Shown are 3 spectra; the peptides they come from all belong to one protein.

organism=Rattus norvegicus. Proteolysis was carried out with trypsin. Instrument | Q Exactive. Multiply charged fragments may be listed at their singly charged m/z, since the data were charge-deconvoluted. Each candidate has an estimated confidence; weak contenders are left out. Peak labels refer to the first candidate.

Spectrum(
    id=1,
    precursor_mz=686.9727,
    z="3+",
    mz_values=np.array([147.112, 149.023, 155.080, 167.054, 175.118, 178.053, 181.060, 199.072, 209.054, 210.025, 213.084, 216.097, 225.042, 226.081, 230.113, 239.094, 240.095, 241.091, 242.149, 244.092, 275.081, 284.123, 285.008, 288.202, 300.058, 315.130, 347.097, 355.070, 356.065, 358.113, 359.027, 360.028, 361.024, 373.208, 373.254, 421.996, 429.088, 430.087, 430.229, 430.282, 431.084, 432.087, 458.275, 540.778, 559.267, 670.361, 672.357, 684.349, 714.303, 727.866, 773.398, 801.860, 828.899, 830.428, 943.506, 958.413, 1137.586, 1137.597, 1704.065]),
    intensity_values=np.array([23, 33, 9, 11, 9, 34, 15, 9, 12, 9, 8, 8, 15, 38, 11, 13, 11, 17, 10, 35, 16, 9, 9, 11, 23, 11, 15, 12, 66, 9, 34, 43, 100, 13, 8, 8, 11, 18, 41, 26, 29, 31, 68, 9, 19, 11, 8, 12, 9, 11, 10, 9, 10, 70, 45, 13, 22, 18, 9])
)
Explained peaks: 147.112 (y1), 373.208 (y3), 430.229 (y4), 559.267 (y5), 672.357 (y6), 773.398 (y7), 830.428 (y8), 943.506 (y9), 540.778 (y10 2+), 1137.586 (y11), 684.349 (y13 2+), 727.866 (y14 2+), 244.092 (b2), 226.081 (b2-H2O), 216.097 (a2), 284.123 (internal EGP)
Peptide call: ENC(cam)NSSTEGHLGTLEGPEK 0.99

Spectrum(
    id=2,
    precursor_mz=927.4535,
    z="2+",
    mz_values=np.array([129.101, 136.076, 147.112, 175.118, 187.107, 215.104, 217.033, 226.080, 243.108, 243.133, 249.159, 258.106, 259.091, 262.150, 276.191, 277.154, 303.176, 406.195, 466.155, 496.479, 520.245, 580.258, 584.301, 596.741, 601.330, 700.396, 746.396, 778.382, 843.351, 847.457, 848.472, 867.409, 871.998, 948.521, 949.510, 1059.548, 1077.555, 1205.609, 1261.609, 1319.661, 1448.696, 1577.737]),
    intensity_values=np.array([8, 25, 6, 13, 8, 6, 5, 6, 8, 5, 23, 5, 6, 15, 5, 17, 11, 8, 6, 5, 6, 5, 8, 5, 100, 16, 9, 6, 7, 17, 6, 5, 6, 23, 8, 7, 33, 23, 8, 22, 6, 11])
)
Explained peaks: 175.118 (y1), 262.150 (y2), 601.330 (y5), 700.396 (y6), 847.457 (y7), 1077.555 (y9), 1205.609 (y10), 1319.661 (y11), 1448.696 (y12), 1577.737 (y13), 277.154 (b2), 406.195 (b3), 584.301 (y5-NH3), 1059.548 (y9-H2O), 249.159 (a2), 243.108 (internal NQ), 243.133 (internal LE), 258.106 (internal QE), 259.091 (internal EE), 136.076 (imm. Y)
Peptide call: YLEENQETFVPLESR 0.99

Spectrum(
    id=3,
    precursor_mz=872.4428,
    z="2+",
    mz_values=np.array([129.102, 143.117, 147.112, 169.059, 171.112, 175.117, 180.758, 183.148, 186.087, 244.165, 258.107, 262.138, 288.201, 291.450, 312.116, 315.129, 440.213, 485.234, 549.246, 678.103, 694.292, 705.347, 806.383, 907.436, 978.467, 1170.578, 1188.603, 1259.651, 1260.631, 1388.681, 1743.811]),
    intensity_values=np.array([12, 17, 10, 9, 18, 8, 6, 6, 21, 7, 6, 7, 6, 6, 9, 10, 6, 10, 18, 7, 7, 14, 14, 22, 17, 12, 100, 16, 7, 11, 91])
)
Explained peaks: 147.112 (y1), 262.138 (y2), 549.246 (y5), 806.383 (y8), 907.436 (y9), 978.467 (y10), 1188.603 (y12), 1388.681 (y14), 171.112 (b2), 485.234 (b5), 129.102 (y1-H2O), 143.117 (a2), 186.087 (internal GQ), 258.107 (internal QE), 315.129 (internal GQE)
Peptide call: AVGQEAPLATTGVGTEDK 0.99

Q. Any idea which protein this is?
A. Nestin (Nes, P21263).